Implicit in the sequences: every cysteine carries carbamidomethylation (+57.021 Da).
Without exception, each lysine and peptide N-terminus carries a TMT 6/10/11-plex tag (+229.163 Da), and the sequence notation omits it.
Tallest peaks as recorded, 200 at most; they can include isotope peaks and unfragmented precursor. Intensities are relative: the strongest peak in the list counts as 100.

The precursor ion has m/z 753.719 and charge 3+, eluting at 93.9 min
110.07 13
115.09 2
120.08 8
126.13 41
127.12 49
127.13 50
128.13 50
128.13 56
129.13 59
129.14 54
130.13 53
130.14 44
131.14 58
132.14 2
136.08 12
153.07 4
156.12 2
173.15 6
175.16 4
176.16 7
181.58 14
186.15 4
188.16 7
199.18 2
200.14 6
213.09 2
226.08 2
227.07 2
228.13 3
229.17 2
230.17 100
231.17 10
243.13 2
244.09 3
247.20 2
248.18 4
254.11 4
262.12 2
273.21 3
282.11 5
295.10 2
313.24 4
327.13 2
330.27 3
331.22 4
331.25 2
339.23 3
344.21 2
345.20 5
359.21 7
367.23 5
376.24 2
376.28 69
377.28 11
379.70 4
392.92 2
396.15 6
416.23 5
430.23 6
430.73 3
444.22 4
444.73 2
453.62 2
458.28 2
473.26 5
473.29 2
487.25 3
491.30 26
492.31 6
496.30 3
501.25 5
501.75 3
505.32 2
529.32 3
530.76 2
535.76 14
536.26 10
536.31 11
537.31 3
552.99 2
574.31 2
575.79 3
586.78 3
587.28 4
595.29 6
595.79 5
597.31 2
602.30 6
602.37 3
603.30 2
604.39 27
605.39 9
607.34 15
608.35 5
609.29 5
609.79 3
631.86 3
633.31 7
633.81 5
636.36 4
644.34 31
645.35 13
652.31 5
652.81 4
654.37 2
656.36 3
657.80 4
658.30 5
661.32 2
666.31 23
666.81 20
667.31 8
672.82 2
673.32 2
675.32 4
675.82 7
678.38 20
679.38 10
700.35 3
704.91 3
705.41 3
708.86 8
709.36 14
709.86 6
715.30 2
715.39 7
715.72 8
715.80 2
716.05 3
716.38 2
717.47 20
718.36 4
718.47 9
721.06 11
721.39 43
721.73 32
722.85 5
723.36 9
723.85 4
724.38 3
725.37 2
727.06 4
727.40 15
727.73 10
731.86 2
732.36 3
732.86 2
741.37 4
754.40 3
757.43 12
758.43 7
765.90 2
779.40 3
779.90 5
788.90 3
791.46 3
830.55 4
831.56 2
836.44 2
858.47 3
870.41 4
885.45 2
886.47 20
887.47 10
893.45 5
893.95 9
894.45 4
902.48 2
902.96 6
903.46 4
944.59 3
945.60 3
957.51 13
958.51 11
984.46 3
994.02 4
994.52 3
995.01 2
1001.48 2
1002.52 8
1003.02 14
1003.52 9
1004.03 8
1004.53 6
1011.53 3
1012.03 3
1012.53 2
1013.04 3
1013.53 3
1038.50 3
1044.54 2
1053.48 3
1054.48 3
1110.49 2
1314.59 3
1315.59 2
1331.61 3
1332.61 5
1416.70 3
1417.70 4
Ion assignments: y1 +K at 376.28 | y2 +D at 491.30 | y3 +L at 604.39 | y4 +I at 717.47 | y5 +I at 830.55 | y6 +N at 944.59 | y12++ at 893.95 | b1 +E at 359.21 | b2 +N at 473.26 | b3 +E at 602.30 | b4++ +R at 379.70 | b5++ +E at 444.22 | b6 +N at 1001.48 | b6++ at 501.25 | b9++ +S(ph)FN at 715.30 | y2-H2O at 473.29 | b4-NH3 at 741.37 | b5-NH3 at 870.41 | b6-NH3 at 984.46 | b7-H3PO4++ at 535.76 | b8-H3PO4++ at 609.29 | b9-H3PO4 at 1331.61 | b9-H3PO4++ at 666.31 | b10-H3PO4++ at 722.85 | b11-H3PO4++ at 779.40 | b13-H3PO4++ at 893.45 | a1 at 331.22 | a3 at 574.31 | prec-H3PO4+++ at 721.06 | immonium F at 120.08 | whole tag at 230.17 | tag reporter at 126.13 | tag reporter at 127.12 | tag reporter at 127.13 | tag reporter at 128.13 | tag reporter at 128.13 | tag reporter at 129.13 | tag reporter at 129.14 | tag reporter at 130.13 | tag reporter at 130.14 | tag reporter at 131.14 | tag reporter isotope at 132.14 | whole tag isotope at 231.17 | y1 isotope at 377.28 | b5++ isotope at 444.73 | y2 isotope at 492.31 | b6++ isotope at 501.75 | b7-H3PO4++ isotope at 536.26 | b3 isotope at 603.30 | y3 isotope at 605.39 | b8-H3PO4++ isotope at 609.79 | b9-H3PO4++ isotope at 666.81 | b9-H3PO4++ 2nd isotope at 667.31 | b9++ isotope at 715.80 | y4 isotope at 718.47 | b11-H3PO4++ isotope at 779.90 | y5 isotope at 831.56 | y12++ isotope at 894.45 | y6 isotope at 945.60 | b9-H3PO4 isotope at 1332.61
Rank 1: ENERENS(ph)FNIILDK (prob. 0.99)
Calculated monoisotopic mass: 2258.1350 Da
Share of listed intensity explained: 57%
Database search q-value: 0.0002
Protein match: Uncharacterized protein (PF3D7_1229000, Q8I5C8)
Species: Plasmodium falciparum
Stretches of unproven order: S7-F8

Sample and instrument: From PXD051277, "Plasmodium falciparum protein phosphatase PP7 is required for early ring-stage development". Sample origin: Plasmodium falciparum 3D7. Experimental condition: strain: 3D7 DiCre PP7-HA:loxP; material: schizonts (saponin-lysed parasite pellet); medium: RPMI 1640 with Albumax II in human erythrocytes; extract: SMOAC phosphopeptide enrichment, basic reversed-phase fractionation; tmt channels: vehicle (DMSO) vs rapamycin-induced PP7 disruption, 5 each; fraction: fraction 4. Cleavage enzyme: trypsin. Instrument used: Orbitrap Eclipse. Fragmentation used: HCD.